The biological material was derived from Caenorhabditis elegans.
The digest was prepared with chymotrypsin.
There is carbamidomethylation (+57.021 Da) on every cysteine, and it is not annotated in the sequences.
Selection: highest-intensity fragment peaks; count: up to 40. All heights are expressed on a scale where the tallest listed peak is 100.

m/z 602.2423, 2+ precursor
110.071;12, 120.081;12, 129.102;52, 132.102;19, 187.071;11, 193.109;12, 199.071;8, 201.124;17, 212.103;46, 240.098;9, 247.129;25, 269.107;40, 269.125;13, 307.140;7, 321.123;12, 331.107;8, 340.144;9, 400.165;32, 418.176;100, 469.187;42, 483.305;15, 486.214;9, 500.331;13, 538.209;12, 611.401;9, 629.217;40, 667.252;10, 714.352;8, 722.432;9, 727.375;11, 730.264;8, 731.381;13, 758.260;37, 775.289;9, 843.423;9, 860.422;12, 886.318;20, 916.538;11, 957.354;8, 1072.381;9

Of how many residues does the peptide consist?
10 residues.

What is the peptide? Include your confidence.
HMAECEQADL
Probability: 99%

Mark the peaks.
110.071: immonium H, 132.102: y1, 247.129: y2, 269.107: b2, 340.144: b3, 469.187: b4, 629.217: b5, 730.264: a6, 758.260: b6, 886.318: b7, 957.354: b8, 1072.381: b9

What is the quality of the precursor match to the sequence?
Computed m/z 602.2421, giving +0.4 ppm error.

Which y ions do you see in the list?
y1 and y2.

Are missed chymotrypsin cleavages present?
None present.

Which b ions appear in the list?
b2, b3, b4, b5, b6, b7, b8 and b9.